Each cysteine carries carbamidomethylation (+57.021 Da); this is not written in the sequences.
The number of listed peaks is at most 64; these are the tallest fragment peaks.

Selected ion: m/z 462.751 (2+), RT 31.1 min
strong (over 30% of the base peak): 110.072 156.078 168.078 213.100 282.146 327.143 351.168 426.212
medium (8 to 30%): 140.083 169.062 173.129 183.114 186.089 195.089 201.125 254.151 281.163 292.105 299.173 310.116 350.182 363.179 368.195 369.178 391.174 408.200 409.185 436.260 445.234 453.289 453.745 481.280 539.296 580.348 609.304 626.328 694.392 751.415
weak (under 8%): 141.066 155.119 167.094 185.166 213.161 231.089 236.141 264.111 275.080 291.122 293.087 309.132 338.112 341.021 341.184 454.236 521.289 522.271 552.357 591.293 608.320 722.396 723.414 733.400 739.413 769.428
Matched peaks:
- 156.078: y1
- 213.100: y2
- 327.143: y3
- 426.212: y4
- 539.296: y5
- 626.328: y6
- 739.413: y7
- 186.089: b2
- 299.173: b3
- 769.428: b8
- 195.089: y2-H2O
- 309.132: y3-H2O
- 310.116: y3-NH3
- 408.200: y4-H2O
- 409.185: y4-NH3
- 522.271: y5-NH3
- 608.320: y6-H2O
- 609.304: y6-NH3
- 168.078: b2-H2O
- 169.062: b2-NH3
- 281.163: b3-H2O
- 282.146: b3-NH3
- 368.195: b4-H2O
- 369.178: b4-NH3
- 481.280: b5-H2O
- 580.348: b6-H2O
- 694.392: b7-H2O
- 751.415: b8-H2O
- 453.745: precursor-H2O^2
- 454.236: precursor-NH3^2
- 173.129: int(LS-CO)
- 183.114: int(LS-H2O)
- 185.166: int(LV-CO)
- 201.125: int(LS)
- 213.161: int(LV)
- 110.072: imm H
Match: QGLSLVNGH
Posterior probability: 0.99
PTMs: none
Calculated monoisotopic mass: 923.4825 Da
Bond coverage: 7 of 8
From protein: Zinc transporter ZIP12 (SLC39A12, Q504Y0)
Protein positions: 475-483
Order taken from the database: Q1-G2

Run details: Origin (species): Homo sapiens. Peptides were fragmented with HCD.